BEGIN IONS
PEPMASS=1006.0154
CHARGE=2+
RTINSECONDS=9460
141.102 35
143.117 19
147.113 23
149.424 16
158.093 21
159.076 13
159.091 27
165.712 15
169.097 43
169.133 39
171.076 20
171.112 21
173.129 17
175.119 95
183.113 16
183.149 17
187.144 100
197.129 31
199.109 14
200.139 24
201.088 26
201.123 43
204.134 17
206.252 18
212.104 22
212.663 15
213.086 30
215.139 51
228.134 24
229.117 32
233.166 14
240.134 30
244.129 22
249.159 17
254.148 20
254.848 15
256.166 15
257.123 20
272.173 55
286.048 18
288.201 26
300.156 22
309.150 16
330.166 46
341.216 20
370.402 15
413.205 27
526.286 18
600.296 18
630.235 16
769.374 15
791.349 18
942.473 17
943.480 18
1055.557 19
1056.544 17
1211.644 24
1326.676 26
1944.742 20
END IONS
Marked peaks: 175.119 y1 +R, 288.201 y2 +L, 942.473 y7, 1055.557 y8 +L, 1211.644 y10 +GV, 1326.676 y11 +D, 215.139 b2 +TI, 330.166 b3 +D, 158.093 y1-17, 197.129 b2-18, 187.144 a2, 943.480 y7 13C
Interpretation: TIDINQDGVLTFNEYLR, 0.99
Mods: none | Elemental formula: C89H139N23O30 | Monoisotopic mass: 2010.0058 Da | Error: +5.2 ppm | Intensity explained: 31% | Bond coverage: 8 of 16 | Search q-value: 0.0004 | Protein match: EF-hand domain-containing protein (CHLRE_12g527450v5, A8J5D7) | Position in protein: 78-94 | Protein's organism: Chlamydomonas reinhardtii | Measured neutral mass: 2010.016 Da | Residues the ladder does not order: T1-I2, I4-Q6, G8-V9, T11-Y15

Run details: Species: Chlamydomonas reinhardtii. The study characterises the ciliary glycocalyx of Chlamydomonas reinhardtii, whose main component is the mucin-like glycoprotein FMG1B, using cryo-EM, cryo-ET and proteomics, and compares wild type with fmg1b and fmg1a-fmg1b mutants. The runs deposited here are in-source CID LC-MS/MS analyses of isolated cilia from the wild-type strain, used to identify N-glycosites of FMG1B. Sample conditions: strain: M32; genotype: wild type; material: isolated cilia. The protease used was trypsin. Instrument and fragmentation method: Q Exactive HF, HCD.